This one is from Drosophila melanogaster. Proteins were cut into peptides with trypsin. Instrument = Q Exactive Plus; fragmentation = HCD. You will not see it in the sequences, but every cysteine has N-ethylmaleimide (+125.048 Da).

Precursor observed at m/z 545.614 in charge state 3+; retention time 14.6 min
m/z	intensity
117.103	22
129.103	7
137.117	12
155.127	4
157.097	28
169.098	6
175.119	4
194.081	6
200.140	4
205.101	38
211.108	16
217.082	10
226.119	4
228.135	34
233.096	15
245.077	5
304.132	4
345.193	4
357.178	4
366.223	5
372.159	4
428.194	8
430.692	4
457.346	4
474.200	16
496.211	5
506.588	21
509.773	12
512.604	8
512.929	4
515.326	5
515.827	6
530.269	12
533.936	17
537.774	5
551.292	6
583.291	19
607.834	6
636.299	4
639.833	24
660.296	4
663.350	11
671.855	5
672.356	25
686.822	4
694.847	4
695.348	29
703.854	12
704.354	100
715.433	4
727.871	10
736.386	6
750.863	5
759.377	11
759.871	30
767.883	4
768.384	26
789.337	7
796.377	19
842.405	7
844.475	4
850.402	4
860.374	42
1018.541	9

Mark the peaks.
137.117 [y1-H2O], 155.127 [y1], 200.140 [a2], 211.108 [b2-NH3], 217.082 [int. SE], 228.135 [b2], 357.178 [b3], 457.346 [y3], 509.773 [y8^2+], 551.292 [y9-CH4SO^2+], 583.291 [y9^2+], 607.834 [y10-CH4SO^2+], 639.833 [y10^2+], 672.356 [y11-CH4SO^2+], 695.348 [y11-H2O^2+], 704.354 [y11^2+], 715.433 [y5], 736.386 [y12-CH4SO^2+], 759.377 [y12-H2O^2+], 759.871 [y12-NH3^2+], 768.384 [y12^2+], 844.475 [y6], 1018.541 [y8]

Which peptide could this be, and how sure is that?
#1 VQELM[Oxidation]SSEEEK[Label:13C(6)15N(2)]R[Label:13C(6)15N(4)]K[Label:13C(6)15N(2)] - confident, 99%

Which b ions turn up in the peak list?
b2 and b3.

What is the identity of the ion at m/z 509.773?
m/z 509.773 is assigned as y8^2+, that is, the last 8 residues (SSEEEKRK), charge 2+.